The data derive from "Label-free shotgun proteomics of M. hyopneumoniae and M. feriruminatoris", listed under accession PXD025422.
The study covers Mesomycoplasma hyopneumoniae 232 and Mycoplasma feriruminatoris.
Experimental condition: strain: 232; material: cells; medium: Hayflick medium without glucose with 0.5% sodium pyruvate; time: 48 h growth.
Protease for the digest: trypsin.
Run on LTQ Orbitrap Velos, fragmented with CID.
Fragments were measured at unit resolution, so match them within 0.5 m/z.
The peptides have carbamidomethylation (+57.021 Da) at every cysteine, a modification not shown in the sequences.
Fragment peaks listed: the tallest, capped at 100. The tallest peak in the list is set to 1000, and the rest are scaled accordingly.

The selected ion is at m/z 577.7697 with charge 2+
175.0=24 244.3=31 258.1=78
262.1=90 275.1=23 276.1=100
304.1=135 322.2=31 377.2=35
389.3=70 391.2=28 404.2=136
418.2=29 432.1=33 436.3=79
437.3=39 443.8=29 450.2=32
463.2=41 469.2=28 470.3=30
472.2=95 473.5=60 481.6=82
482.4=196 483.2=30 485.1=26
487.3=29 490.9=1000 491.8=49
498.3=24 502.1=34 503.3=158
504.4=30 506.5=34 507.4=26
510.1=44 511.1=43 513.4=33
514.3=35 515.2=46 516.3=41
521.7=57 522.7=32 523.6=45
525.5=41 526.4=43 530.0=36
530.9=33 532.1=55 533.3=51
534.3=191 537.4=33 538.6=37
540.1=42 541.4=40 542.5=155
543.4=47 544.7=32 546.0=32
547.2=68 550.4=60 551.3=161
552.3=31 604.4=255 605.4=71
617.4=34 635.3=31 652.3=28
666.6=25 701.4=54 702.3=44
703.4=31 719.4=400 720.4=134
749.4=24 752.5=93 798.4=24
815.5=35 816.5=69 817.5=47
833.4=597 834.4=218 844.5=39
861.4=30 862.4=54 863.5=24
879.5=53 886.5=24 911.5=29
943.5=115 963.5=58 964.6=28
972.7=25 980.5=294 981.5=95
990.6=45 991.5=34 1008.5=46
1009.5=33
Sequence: SSFNDTNLEK - very high
Mods: none
Elemental formula: C48H75N13O20
Mass error: -0.2 ppm
Intensity explained: 56%
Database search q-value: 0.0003
Taxon: Mesomycoplasma hyopneumoniae
Ion assignments: 175.0 -> b2, 276.1 -> y2, 304.1 -> b3-H2O, 322.2 -> b3, 389.3 -> y3, 418.2 -> b4-H2O, 436.3 -> b4, 490.9 -> y8²⁺, 503.3 -> y4, 504.4 -> y4 isotope, 534.3 -> y9²⁺, 551.3 -> b5, 552.3 -> b5 isotope, 604.4 -> y5, 605.4 -> y5 isotope, 635.3 -> b6-NH3, 652.3 -> b6, 701.4 -> y6-H2O, 719.4 -> y6, 720.4 -> y6 isotope, 833.4 -> y7, 834.4 -> y7 isotope, 861.4 -> b8-H2O, 862.4 -> b8-NH3, 863.5 -> b8-NH3 isotope, 980.5 -> y8, 981.5 -> y8 isotope, 1008.5 -> b9, 1009.5 -> b9 isotope